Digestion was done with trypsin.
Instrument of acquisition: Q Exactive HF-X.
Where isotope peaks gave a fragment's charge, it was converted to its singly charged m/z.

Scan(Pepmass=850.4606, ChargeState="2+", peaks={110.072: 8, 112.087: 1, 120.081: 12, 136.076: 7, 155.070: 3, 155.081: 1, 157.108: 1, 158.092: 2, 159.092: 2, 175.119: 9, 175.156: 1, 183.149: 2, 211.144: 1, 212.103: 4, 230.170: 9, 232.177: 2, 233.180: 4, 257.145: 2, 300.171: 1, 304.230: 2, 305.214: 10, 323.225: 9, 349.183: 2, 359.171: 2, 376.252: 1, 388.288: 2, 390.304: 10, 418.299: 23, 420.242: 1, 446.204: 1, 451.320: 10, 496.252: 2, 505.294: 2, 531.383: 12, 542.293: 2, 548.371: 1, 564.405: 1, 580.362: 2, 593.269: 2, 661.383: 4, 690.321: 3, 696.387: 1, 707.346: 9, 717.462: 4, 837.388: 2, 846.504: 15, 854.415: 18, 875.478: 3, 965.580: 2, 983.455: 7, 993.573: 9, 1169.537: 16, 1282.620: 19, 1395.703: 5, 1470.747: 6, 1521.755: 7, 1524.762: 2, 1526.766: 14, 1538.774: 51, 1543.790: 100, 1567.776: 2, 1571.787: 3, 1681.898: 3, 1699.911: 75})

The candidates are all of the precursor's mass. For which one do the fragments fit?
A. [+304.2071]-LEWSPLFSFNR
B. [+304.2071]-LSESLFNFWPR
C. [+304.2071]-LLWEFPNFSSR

Chosen: C ([+304.2071]-LLWEFPNFSSR). How many b and y ions match? 3 for A, 3 for B and 13 for C.

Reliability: very high
Assigned peaks: imm(R-NH3) (112.087), imm(F) (120.081), y1-H2O (157.108), y1-NH3 (158.092), imm(W) (159.092), y1 (175.119), cleaved tag (305.214), y3 (349.183), internal-FPN (359.171), a1 (390.304), b1 (418.299), internal-PNFS (446.204), y4 (496.252), b2 (531.383), y5-NH3 (593.269), y6-NH3 (690.321), y6 (707.346), b3 (717.462), y7-NH3 (837.388), b4 (846.504), y7 (854.415), a5 (965.580), y8 (983.455), b5 (993.573), y9 (1169.537), y10 (1282.620), p (1699.911)